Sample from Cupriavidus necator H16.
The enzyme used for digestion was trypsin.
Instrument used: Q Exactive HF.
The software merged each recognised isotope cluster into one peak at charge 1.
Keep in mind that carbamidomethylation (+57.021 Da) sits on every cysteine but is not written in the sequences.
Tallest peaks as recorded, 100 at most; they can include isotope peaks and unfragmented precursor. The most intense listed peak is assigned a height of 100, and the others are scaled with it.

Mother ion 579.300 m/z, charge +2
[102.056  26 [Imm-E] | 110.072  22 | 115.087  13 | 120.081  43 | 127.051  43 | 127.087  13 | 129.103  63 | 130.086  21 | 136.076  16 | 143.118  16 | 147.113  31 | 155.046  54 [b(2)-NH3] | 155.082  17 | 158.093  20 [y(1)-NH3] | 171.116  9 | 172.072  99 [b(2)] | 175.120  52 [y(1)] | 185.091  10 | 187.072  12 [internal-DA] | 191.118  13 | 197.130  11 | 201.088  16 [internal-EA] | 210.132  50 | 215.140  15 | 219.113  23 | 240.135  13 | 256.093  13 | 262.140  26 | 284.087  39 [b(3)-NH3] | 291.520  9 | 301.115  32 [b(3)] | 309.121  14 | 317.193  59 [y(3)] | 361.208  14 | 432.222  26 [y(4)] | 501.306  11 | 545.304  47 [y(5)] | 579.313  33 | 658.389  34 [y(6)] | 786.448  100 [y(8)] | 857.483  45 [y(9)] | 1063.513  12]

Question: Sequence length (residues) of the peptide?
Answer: 12 residues.

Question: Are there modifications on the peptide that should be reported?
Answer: Nope.

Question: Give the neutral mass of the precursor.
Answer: In daltons, 1156.585, from (m/z − 1.00728) × 2.

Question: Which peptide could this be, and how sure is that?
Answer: GNEAGALLDAAR
Certainty: confident
Not ruled out: nothing close

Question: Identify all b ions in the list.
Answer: b2 and b3.